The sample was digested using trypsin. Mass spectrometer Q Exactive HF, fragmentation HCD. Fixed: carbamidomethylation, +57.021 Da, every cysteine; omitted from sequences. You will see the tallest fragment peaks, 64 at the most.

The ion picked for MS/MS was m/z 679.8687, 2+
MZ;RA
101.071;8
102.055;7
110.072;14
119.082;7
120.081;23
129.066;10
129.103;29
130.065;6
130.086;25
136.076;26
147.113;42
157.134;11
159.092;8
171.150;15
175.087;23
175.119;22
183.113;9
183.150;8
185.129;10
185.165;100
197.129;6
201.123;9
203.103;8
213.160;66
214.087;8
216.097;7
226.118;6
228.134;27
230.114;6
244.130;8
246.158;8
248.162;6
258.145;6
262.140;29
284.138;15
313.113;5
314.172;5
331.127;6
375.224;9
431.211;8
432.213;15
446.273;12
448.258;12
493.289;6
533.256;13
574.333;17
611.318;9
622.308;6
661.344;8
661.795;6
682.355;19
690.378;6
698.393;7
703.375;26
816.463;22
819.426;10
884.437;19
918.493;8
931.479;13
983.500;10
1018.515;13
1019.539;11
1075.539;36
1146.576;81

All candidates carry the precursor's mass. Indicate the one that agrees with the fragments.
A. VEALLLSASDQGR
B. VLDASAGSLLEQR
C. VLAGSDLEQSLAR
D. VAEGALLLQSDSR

C (VLAGSDLEQSLAR).

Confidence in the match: very strong
Marked peaks:
ion	m/z
y(1)	175.119
y(2)	246.158
y(4)	446.273
y(5)	574.333
y(6)	703.375
y(7)	816.463
y(8)	931.479
y(9)	1018.515
y(10)	1075.539
y(11)	1146.576
b(2)	213.160
a(2)	185.165
AG internal	129.066
LA-CO internal	157.134
SL-H2O internal	183.113
LA internal	185.129
SL internal	201.123
QS internal	216.097
AGSD internal	331.127
Q immonium	101.071
E immonium	102.055